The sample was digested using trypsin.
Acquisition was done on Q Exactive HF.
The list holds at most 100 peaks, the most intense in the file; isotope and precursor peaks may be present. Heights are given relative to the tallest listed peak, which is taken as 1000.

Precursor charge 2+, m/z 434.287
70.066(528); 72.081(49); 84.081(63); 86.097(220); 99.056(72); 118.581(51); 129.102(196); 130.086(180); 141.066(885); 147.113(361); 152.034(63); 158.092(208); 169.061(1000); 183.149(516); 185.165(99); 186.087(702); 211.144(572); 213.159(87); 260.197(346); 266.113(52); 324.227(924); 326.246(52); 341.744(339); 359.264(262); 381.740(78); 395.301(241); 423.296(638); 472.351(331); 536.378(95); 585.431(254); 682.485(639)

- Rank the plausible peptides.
  ANPLLVIK
Probability correct: 99%
Other possibilities: none

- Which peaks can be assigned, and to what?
  70.066 [imm P]; 72.081 [imm V]; 84.081 [imm K-NH3]; 86.097 [imm L/I]; 129.102 [y1-H2O]; 130.086 [y1-NH3]; 147.113 [y1]; 158.092 [a2]; 169.061 [b2-NH3]; 183.149 [internal PL-CO]; 185.165 [internal LV-CO]; 186.087 [b2]; 211.144 [internal PL]; 213.159 [internal LV]; 260.197 [y2]; 266.113 [b3-NH3]; 324.227 [internal PLL]; 326.246 [internal LLV]; 341.744 [y6++]; 359.264 [y3]; 423.296 [internal PLLV]; 472.351 [y4]; 536.378 [internal PLLVI]; 585.431 [y5]; 682.485 [y6]

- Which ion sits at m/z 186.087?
  mz=186.087; ion=b2; description=the first 2 residues (AN), charge 1+

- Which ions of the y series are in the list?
  y1, y2, y3, y4, y5 and y6.